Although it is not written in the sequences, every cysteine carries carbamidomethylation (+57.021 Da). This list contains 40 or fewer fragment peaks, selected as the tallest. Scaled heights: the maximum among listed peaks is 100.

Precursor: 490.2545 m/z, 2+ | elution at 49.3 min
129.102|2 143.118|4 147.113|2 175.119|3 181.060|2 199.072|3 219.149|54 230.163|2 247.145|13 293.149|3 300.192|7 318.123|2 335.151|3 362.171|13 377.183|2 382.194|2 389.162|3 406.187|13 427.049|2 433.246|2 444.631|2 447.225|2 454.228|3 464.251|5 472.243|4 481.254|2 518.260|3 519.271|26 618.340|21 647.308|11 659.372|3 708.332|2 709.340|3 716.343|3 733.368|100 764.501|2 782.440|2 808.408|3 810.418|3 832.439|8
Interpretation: FVDVIACR (prob. 0.99)
Calculated monoisotopic mass: 978.4957 Da
Cleavages seen: 7 of 7
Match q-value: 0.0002
Source protein: Ornithine carbamoyltransferase (argF, A0A916KN29)
Position in protein: 93-100
Organism: Dehalococcoides mccartyi
Observed mass: 978.494 Da
What each peak is:
129.102|2 [unassigned] 143.118|4 [unassigned] 147.113|2 [unassigned] 175.119|3 [y1] 181.060|2 [unassigned] 199.072|3 [unassigned] 219.149|54 [a2] 230.163|2 [unassigned] 247.145|13 [b2] 293.149|3 [unassigned] 300.192|7 [unassigned] 318.123|2 [y2-NH3] 335.151|3 [y2] 362.171|13 [b3] 377.183|2 [unassigned] 382.194|2 [unassigned] 389.162|3 [y3-NH3] 406.187|13 [y3] 427.049|2 [unassigned] 433.246|2 [unassigned] 444.631|2 [unassigned] 447.225|2 [unassigned] 454.228|3 [unassigned] 464.251|5 [unassigned] 472.243|4 [unassigned] 481.254|2 [prec-H2O(2+)] 518.260|3 [unassigned] 519.271|26 [y4] 618.340|21 [y5] 647.308|11 [unassigned] 659.372|3 [unassigned] 708.332|2 [unassigned] 709.340|3 [unassigned] 716.343|3 [y6-NH3] 733.368|100 [y6] 764.501|2 [unassigned] 782.440|2 [unassigned] 808.408|3 [unassigned] 810.418|3 [unassigned] 832.439|8 [y7]

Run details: Biological source: Dehalococcoides mccartyi CBDB1. Enzymatic digestion was performed using trypsin.